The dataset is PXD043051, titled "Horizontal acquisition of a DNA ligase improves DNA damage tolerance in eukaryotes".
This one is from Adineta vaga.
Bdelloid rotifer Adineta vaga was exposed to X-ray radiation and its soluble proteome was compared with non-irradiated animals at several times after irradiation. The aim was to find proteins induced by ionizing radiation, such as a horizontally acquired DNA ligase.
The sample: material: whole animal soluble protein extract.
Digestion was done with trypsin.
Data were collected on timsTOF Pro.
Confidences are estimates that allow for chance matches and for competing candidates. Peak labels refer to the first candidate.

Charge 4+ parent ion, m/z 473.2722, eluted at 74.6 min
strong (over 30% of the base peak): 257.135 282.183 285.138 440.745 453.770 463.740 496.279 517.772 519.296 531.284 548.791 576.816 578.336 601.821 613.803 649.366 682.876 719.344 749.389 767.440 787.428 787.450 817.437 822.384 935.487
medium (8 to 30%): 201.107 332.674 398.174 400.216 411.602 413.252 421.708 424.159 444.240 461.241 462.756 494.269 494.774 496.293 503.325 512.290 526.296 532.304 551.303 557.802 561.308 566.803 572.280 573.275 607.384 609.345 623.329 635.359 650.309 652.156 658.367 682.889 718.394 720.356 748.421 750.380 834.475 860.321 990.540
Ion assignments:
503.325 → y5
787.450 → y7
462.756 → y8^2
519.296 → y9^2
576.816 → y10^2
682.889 → y12^2
718.394 → y13^2
526.296 → b5
First choice: LLMPALVDLHFHTAIAK
Estimated confidence: 90%
Mods: none; Formula: C89H144N22O21S; Calculated mass: 1889.0597 Da; Precursor error: -0.0 ppm; Bonds covered: 7 of 16; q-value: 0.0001; Precursor neutral mass: 1889.060 Da; Order not fixed by the main ion series: L1-P4, L6-V7, F11-H12, T13-K17